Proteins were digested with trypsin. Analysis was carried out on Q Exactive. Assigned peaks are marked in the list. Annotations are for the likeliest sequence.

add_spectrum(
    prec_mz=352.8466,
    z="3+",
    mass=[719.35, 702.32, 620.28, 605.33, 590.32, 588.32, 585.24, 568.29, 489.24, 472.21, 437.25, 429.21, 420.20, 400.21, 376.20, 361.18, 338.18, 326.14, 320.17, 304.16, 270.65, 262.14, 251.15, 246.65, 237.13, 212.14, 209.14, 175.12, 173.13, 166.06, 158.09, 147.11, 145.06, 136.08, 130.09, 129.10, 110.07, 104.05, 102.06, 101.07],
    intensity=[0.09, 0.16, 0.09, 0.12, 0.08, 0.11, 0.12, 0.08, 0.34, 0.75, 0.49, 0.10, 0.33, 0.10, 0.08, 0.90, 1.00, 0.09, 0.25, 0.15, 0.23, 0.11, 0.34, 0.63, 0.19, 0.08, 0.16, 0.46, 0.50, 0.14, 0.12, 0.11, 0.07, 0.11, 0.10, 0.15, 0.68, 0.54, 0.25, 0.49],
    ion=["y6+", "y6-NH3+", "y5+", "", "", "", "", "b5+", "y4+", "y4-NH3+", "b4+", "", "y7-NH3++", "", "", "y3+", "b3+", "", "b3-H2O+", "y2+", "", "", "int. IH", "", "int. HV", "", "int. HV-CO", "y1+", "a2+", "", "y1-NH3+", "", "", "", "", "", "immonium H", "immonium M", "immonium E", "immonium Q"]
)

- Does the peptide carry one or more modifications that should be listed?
  No modification to report.

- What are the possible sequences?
  SIHVMQGER
How sure: 99%